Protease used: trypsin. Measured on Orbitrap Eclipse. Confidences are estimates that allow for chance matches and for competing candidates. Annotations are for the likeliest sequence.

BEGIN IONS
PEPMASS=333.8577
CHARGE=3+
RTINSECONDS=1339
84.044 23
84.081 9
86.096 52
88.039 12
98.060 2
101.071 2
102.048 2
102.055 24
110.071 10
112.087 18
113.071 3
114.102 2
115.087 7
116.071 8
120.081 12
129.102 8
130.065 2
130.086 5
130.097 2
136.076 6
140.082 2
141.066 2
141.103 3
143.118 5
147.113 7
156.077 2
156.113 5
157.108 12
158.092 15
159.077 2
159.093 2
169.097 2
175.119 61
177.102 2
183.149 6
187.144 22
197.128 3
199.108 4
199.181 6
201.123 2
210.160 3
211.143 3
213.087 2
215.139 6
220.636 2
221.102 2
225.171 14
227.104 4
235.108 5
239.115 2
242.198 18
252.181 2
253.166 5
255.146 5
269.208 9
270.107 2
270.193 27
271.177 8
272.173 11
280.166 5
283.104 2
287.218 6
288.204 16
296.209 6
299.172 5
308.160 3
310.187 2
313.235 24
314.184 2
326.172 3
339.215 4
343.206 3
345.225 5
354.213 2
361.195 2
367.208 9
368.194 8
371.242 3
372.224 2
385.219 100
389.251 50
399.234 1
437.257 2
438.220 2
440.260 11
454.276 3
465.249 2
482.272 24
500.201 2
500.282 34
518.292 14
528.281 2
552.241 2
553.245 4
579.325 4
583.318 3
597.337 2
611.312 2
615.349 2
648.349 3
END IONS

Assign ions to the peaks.
175.119 [y1]; 288.204 [y2]; 389.251 [y3]; 518.292 [y4]; 615.349 [y5]; 270.193 [b2]; 385.219 [b3]; 482.272 [b4]; 611.312 [b5]; 157.108 [y1-H2O]; 158.092 [y1-NH3]; 271.177 [y2-NH3]; 371.242 [y3-H2O]; 372.224 [y3-NH3]; 500.282 [y4-H2O]; 597.337 [y5-H2O]; 299.172 [y5-H2O^2+]; 252.181 [b2-H2O]; 253.166 [b2-NH3]; 367.208 [b3-H2O]; 368.194 [b3-NH3]; 465.249 [b4-NH3]; 242.198 [a2]; 454.276 [a4]; 583.318 [a5]; 187.144 [internal TL-CO]; 197.128 [internal TL-H2O]; 199.108 [internal PE-CO]; 213.087 [internal DP]; 215.139 [internal TL]; 227.104 [internal PE]; 326.172 [internal LDP]; 84.044 [Imm-E-H2O]; 86.096 [Imm-L/I]; 88.039 [Imm-D]; 102.055 [Imm-E]; 112.087 [Imm-R-NH3]

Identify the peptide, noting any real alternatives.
{"RLDPETLR": "almost certain"}